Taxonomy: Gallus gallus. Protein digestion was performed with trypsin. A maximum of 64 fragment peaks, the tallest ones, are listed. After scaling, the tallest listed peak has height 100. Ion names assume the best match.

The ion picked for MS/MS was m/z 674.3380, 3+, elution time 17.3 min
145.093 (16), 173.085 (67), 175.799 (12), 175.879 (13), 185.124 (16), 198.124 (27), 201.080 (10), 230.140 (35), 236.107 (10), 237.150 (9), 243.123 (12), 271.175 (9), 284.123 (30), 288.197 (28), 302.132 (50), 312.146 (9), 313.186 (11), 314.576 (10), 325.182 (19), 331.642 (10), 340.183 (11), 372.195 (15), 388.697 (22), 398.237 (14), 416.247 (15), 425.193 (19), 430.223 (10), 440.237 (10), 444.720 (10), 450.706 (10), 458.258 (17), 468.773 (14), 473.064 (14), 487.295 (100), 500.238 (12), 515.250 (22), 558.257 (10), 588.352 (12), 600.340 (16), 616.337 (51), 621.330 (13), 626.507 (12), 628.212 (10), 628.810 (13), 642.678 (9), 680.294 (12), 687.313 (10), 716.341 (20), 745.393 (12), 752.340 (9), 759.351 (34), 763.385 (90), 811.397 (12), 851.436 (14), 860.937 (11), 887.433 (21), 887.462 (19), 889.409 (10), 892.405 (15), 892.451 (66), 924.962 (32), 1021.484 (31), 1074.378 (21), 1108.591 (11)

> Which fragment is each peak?
145.093  a2
173.085  b2
271.175  y2-NH3
284.123  b3-H2O
288.197  y2
302.132  b3
313.186  AQL internal
416.247  y3
458.258  EVTK internal
487.295  y4
500.238  EQLE internal
616.337  y5
687.313  y11-H2O^2
745.393  y6-H2O
759.351  b13-NH3^2
763.385  y6
851.436  y14-H2O^2
887.433  b8
892.451  y7
924.962  y15^2
1021.484  y8

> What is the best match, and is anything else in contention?
TAEVTKEQLEEFEAQLR
Conf.: 0.99